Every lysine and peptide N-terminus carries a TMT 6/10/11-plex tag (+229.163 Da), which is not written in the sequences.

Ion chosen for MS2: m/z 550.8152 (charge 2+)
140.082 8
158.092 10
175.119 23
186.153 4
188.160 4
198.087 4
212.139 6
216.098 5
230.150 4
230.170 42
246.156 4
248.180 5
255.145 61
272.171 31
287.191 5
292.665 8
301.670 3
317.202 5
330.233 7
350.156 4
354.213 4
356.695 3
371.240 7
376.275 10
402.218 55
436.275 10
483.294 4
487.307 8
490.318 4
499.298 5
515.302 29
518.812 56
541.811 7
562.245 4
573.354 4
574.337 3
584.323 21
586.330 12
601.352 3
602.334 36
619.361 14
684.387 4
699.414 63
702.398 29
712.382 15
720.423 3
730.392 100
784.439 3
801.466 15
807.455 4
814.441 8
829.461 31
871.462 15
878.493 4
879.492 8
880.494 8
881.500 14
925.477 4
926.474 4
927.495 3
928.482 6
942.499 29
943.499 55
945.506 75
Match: GDISQVPR
How sure: near certain, 99%
PTMs: only the fixed ones
Formula: C44[13C]4H82N13[15N]O15
Monoisotopic mass: 1099.6189 Da
Matched intensity: 60%
Backbone bonds with an ion: 7 of 7
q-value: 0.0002
Order not fixed by the main ion series: none
Annotation:
mz,ion
158.092,y1-NH3
175.119,y1
198.087,int SQ-H2O
216.098,int SQ
230.170,tag ion
255.145,y2-NH3
272.171,y2
287.191,b1
354.213,y3-NH3
371.240,y3
402.218,b2
487.307,a3
499.298,y4
515.302,b3
541.811,precursor-H2O++
574.337,a4
584.323,b4-H2O
586.330,y5
602.334,b4
699.414,y6
702.398,a5
712.382,b5-H2O
730.392,b5
801.466,a6
814.441,y7
829.461,b6

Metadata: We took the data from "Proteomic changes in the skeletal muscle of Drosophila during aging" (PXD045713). Source organism: Drosophila melanogaster. The protein sample was treated with trypsin for digestion. Spectra were recorded on Orbitrap Fusion using HCD fragmentation.